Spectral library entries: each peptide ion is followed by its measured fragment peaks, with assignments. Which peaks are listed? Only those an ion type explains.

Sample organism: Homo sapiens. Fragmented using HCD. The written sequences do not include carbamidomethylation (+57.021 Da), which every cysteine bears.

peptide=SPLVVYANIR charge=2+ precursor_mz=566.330
136.076 13 imm. Y / 157.097 53 a2 / 158.093 5 y1-NH3 / 175.119 25 y1 / 183.149 22 internal PL-CO / 185.092 68 b2 / 185.165 8 internal LV-CO / 186.088 5 internal AN / 199.144 4 internal VV / 200.140 5 internal NI-CO
211.144 22 internal PL / 213.160 6 internal LV / 228.135 4 internal NI / 235.108 3 internal YA / 235.145 4 internal VY-CO / 263.139 5 internal VY / 271.177 8 y2-NH3 / 280.166 9 b3-H2O / 288.203 5 y2 / 298.176 45 b3
310.213 7 internal PLV / 349.151 9 internal YAN / 369.250 8 a4 / 385.220 6 y3-NH3 / 397.245 10 b4 / 402.246 4 y3 / 448.218 4 internal VYAN / 456.256 4 y4-NH3 / 473.283 16 y4 / 619.319 4 y5-NH3
636.347 52 y5 / 735.415 100 y6 / 834.484 76 y7 / 947.568 43 y8
Estimated confidence: 0.99

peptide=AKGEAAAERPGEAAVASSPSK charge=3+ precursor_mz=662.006
129.102 100 y1-H2O / 147.113 12 y1 / 183.112 8 b2-NH3 / 200.139 14 b2 / 234.145 9 y2 / 331.197 45 y3 / 369.175 10 b4-NH3 / 418.230 11 y4 / 505.257 8 y5 / 638.328 8 y20 3+
638.661 13 y20 3+ isotope / 764.389 11 y16 2+ / 799.907 20 y17 2+ / 864.431 8 y18 2+
Estimated confidence: 0.99

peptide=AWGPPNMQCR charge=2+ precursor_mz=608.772
230.129 15 a2 / 258.124 14 b2 / 315.145 3 b3 / 335.149 6 y2 / 403.174 18 y6 2+ / 451.703 70 y7 2+ / 463.210 7 y3 / 471.700 4 y8-NH3 2+ / 480.214 10 y8 2+ / 594.247 7 y4
708.291 17 y5 / 788.316 2 y6-NH3 / 805.343 79 y6 / 902.392 27 y7 / 942.394 8 y8-NH3 / 959.416 100 y8
Estimated confidence: 0.99

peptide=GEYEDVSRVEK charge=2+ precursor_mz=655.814
129.102 27 y1-H2O / 130.086 14 y1-NH3 / 136.075 100 imm. Y / 147.113 17 y1 / 159.076 17 a2 / 187.071 21 b2 / 258.144 7 y2-H2O / 265.118 16 internal EY-CO / 293.113 17 internal EY / 350.135 8 b3
408.140 14 internal YED / 472.244 9 y8-H2O 2+ / 481.249 7 y8 2+ / 531.323 9 y4 / 562.781 28 y9 2+ / 618.355 22 y5 / 717.422 30 y6 / 832.450 61 y7 / 936.402 8 b8 / 943.482 17 y8-H2O
961.492 59 y8 / 1124.556 26 y9 / 1164.507 7 b10
Estimated confidence: 0.99

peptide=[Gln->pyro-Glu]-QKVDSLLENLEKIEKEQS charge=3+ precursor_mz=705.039
173.128 10 internal SL-CO / 201.123 11 internal SL / 216.097 15 y2-H2O / 217.082 17 y2-NH3 / 222.123 19 b2-H2O / 234.108 13 y2 / 240.134 100 b2 / 243.133 12 internal LE / 258.145 11 internal EK / 298.139 15 internal DSL-H2O
302.135 11 y5-NH3 2+ / 316.150 15 internal DSL / 321.191 21 b3-H2O / 339.202 46 b3 / 357.175 12 internal LEN / 371.230 11 internal LEK / 429.236 11 internal DSLL / 454.228 34 b4 / 491.243 14 y4 / 620.287 16 y5
654.344 14 b6 / 730.385 16 y12 2+ / 733.371 19 y6 / 861.469 19 y7
Estimated confidence: 0.99